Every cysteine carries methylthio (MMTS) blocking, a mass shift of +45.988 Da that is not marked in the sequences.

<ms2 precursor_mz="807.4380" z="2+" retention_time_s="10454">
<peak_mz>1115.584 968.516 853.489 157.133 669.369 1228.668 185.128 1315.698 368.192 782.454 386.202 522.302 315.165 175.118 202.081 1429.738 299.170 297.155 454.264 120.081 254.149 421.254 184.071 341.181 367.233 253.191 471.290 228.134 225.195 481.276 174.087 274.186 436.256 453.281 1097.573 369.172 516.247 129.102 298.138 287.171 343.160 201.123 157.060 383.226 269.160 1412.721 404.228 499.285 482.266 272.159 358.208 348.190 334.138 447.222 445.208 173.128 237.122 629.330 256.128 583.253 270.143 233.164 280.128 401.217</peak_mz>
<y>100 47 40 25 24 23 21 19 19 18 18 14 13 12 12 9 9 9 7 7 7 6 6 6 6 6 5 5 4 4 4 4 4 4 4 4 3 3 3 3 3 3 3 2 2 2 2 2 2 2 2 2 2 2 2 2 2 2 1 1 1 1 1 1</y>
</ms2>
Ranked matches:
  ALNSLFDALFTFVR | 99%
Modifications: none
Formula: C77H116N18O20
Calculated mass: 1612.8613 Da
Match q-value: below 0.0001
Species: Saccharomyces cerevisiae
Observed mass: 1612.861 Da
Ions assigned:
1115.584 y9
968.516 y8
853.489 y7
157.133 a2
669.369 y5
1228.668 y10
185.128 b2
1315.698 y11
368.192 b4-H2O
782.454 y6
386.202 b4
522.302 y4
315.165 LNS internal
175.118 y1
202.081 NS internal
1429.738 y12
299.170 b3
297.155 LNS-H2O internal
120.081 imm(F)
421.254 y3
184.071 NS-H2O internal
471.290 a5
228.134 LN internal
481.276 b5-H2O
174.087 NS-CO internal
274.186 y2
1097.573 y9-H2O
369.172 b4-NH3
201.123 SL internal
1412.721 y12-NH3
404.228 y3-NH3
499.285 b5
358.208 a4
348.190 SLF internal
334.138 FDA internal
447.222 LFDA internal
173.128 SL-CO internal
629.330 b6-NH3

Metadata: Sample from Saccharomyces cerevisiae. The sample: material: whole cell lysate, affinity pulldown eluate; medium: YPD; time: mid-exponential phase. Digest: trypsin. Spectrometer: Q Exactive.